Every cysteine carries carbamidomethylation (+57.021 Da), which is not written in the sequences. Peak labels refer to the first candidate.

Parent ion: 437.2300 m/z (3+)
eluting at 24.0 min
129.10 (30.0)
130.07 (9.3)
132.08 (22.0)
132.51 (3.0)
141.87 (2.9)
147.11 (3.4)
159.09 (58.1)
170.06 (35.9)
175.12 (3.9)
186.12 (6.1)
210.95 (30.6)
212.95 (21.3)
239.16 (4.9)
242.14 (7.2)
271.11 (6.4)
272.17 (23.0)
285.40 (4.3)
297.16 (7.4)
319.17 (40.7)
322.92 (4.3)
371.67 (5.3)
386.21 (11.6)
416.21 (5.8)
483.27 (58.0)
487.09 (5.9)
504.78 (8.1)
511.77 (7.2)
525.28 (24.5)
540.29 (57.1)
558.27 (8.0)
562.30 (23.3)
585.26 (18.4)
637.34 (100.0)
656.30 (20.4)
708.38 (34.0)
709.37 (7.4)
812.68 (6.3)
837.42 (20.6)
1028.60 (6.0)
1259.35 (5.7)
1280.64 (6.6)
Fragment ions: y1 +R = 175.12, y2 +P = 272.17, y3 +N = 386.21, y4 +P = 483.27, y4^2 = 242.14, y5 +G = 540.29, y6 +P = 637.34, y6^2 = 319.17, y7 +A = 708.38, y8 +E = 837.42, y10^2 +GK = 511.77, y11^2 +T = 562.30, b5-NH3 = 585.26, b6-NH3 = 656.30, internal GK = 186.12, W immonium = 159.09
Sequence: WTGKEAPGPNPR (90%)
Mods: none
Chemical formula: C58H88N18O17
Monoisotopic mass: 1308.6575 Da
Mass error: +8.1 ppm
Intensity explained: 64%
Bond coverage: 10 of 11
Protein: MTOR-associated protein MEAK7 (MEAK7, Q6P9B6)
Stretches of unproven order: G3-K4

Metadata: Taxon: Homo sapiens. For these spectra the fragmentation method was HCD.